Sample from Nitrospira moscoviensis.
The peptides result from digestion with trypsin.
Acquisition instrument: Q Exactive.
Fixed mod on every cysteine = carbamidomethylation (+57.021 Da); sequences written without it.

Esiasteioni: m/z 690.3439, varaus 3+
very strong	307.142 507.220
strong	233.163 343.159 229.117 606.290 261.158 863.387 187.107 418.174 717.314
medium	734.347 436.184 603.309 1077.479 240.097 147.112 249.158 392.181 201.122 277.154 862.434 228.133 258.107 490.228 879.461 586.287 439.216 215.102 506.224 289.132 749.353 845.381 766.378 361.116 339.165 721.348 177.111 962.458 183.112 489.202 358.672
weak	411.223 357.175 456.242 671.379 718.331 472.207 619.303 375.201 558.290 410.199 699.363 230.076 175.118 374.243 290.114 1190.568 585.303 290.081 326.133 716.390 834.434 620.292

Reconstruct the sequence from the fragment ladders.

A precursor at m/z 690.3439 with charge 3+ means a neutral mass of 2068.010 Da.

y ions: C-terminus first, starting mass water plus a proton (19.018):
y1 147.112: +128.094 = K
y2 307.142: +160.030 = C(+57.02)
y3 436.184: +129.042 = E
y4 507.220: +71.036 = A
y5 606.290: +99.070 = V
y6 734.347: +128.057 = Q
y7 863.387: +129.040 = E
y8 962.458: +99.071 = V
y9 1077.479: +115.021 = D
y10 1190.568: +113.089 = L/I
From the last y ion to the intact peptide (MH+): 878.45 = a gap of unknown composition

Stepping through the b ions from the N-terminus, beginning from a proton (1.007):
b2 261.158: +260.151 = a gap that may be F + L/I (this step gives no order)
b3 374.243: +113.085 = L/I
b5 603.309: +229.066 = a gap that may be D + N (this step gives no order)
b6 716.390: +113.081 = L/I
b7 879.461: +163.071 = Y

Putting the steps together: (260.151 Da)L(229.066 Da)LYLDVEQVAECK. This is not a full sequence. I and L are not distinguished.

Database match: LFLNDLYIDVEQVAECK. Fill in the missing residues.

260.151 Da is LF, whose residues add up to 260.152.
229.066 Da is ND, whose residues add up to 229.070.
Whole peptide: calculated 2068.019 Da, measured 2068.010.

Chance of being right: 99%
Annotation: 147.11 (y1), 187.11 (int(DV-CO)), 201.12 (int(DL-CO)), 215.10 (int(DV)), 228.13 (int(LN)), 229.12 (int(DL)), 230.08 (int(ND)), 233.16 (a2), 240.10 (int(EQ-H2O)), 249.16 (int(LY-CO)), 258.11 (int(EQ)), 261.16 (b2), 277.15 (int(LY)), 289.13 (y2-H2O), 290.08 (int(EC)), 290.11 (y2-NH3), 307.14 (y2), 339.17 (int(VEQ-H2O)), 343.16 (int(LND)), 357.18 (int(VEQ)), 358.67 (y6-H2O²⁺), 361.12 (int(AEC)), 374.24 (b3), 375.20 (int(FLN)), 392.18 (int(DLY)), 418.17 (y3-H2O), 436.18 (y3), 456.24 (int(LNDL)), 490.23 (int(FLND)), 506.22 (int(NDLY)), 507.22 (y4), 585.30 (b5-H2O), 586.29 (b5-NH3), 603.31 (b5), 606.29 (y5), 699.36 (b6-NH3), 716.39 (b6), 717.31 (y6-NH3), 734.35 (y6), 845.38 (y7-H2O), 862.43 (b7-NH3), 863.39 (y7), 879.46 (b7), 962.46 (y8), 1077.48 (y9), 1190.57 (y10)